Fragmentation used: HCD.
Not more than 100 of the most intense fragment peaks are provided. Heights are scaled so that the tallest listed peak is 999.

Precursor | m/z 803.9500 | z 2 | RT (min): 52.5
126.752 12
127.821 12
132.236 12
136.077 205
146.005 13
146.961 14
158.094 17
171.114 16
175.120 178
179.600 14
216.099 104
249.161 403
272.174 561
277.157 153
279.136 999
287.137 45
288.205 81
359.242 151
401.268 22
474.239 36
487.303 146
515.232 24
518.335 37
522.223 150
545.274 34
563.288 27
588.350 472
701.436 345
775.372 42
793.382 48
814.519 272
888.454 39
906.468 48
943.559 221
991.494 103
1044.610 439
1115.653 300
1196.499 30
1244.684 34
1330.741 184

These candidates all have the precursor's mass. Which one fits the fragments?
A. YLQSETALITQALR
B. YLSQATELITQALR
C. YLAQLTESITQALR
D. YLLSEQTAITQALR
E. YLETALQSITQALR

(B)
Totals of matched b and y ions: 12 for A, 15 for B, 9 for C, 9 for D and 9 for E.

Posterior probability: 0.99
Marked peaks:
- y5, 588.350
- y9, 1044.610
- a2, 249.161
- y6, 701.436
- y10, 1115.653
- y7, 814.519
- y8, 943.559
- immonium Y, 136.077
- y12, 1330.741
- y1, 175.120
- b2, 277.157
- y3, 359.242
- y4, 487.303
- internal SQ, 216.099
- y2, 288.205
- b8, 906.468
- b7, 793.382
- internal SQA, 287.137
- b7-H2O, 775.372
- b8-H2O, 888.454
- b4-H2O, 474.239
- b5-H2O, 545.274
- b5, 563.288
- y1-NH3, 158.094